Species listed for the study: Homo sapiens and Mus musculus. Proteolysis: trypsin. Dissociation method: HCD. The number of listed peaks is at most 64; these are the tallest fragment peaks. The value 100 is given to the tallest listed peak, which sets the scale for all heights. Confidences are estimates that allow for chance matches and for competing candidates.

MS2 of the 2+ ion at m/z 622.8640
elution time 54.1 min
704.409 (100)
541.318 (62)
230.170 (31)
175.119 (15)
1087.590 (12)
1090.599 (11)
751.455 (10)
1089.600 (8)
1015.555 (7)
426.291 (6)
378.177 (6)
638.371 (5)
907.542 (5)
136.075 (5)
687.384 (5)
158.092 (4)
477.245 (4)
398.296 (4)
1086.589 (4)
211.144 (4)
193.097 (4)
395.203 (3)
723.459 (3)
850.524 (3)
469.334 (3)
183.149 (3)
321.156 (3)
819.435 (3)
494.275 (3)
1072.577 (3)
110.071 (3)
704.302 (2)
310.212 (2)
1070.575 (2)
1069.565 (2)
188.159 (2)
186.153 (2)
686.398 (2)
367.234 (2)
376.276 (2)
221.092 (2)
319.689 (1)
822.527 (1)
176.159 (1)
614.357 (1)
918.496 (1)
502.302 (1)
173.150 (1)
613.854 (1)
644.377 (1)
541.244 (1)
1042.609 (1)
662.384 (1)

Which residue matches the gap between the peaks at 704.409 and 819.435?
Between the peaks lies a gap of 115.026, matching aspartate (D), for which the residue mass is 115.027.

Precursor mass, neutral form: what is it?
1243.713 Da, from (m/z − 1.00728) × 2.

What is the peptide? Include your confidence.
[TMT6plex]-PVDPIVGYR
Probability correct: 99%

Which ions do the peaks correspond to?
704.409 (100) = y(6)
541.318 (62) = b(3)
230.170 (31) = intact tag
175.119 (15) = y(1)
1087.590 (12) = none
1090.599 (11) = none
751.455 (10) = b(5)
1089.600 (8) = none
1015.555 (7) = none
426.291 (6) = b(2)
378.177 (6) = y(3)-NH3
638.371 (5) = b(4)
907.542 (5) = b(7)
136.075 (5) = imm(Y)
687.384 (5) = y(6)-NH3
158.092 (4) = y(1)-NH3
477.245 (4) = y(4)-NH3
398.296 (4) = a(2)
1086.589 (4) = none
211.144 (4) = internal PI
193.097 (4) = internal GY-CO
395.203 (3) = y(3)
723.459 (3) = a(5)
850.524 (3) = b(6)
469.334 (3) = none
183.149 (3) = internal PI-CO
321.156 (3) = y(2)-NH3
819.435 (3) = y(7)
494.275 (3) = y(4)
1072.577 (3) = none
110.071 (3) = none
704.302 (2) = none
310.212 (2) = internal PIV
1070.575 (2) = none
1069.565 (2) = none
188.159 (2) = none
186.153 (2) = none
686.398 (2) = none
367.234 (2) = internal PIVG
376.276 (2) = none
221.092 (2) = internal GY
319.689 (1) = none
822.527 (1) = a(6)
176.159 (1) = none
614.357 (1) = parent-H2O++ 13C
918.496 (1) = y(8)
502.302 (1) = none
173.150 (1) = none
613.854 (1) = parent-H2O++
644.377 (1) = none
541.244 (1) = none
1042.609 (1) = none
662.384 (1) = none

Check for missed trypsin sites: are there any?
It has none.

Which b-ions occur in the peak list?
b2, b3, b4, b5, b6 and b7.

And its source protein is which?
Collagen alpha-1(XII) chain (COL12A1, Q99715, Homo sapiens), residues 48 to 56; number of other genes with the same peptide: 1.

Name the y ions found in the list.
y1, y3, y4, y6, y7 and y8.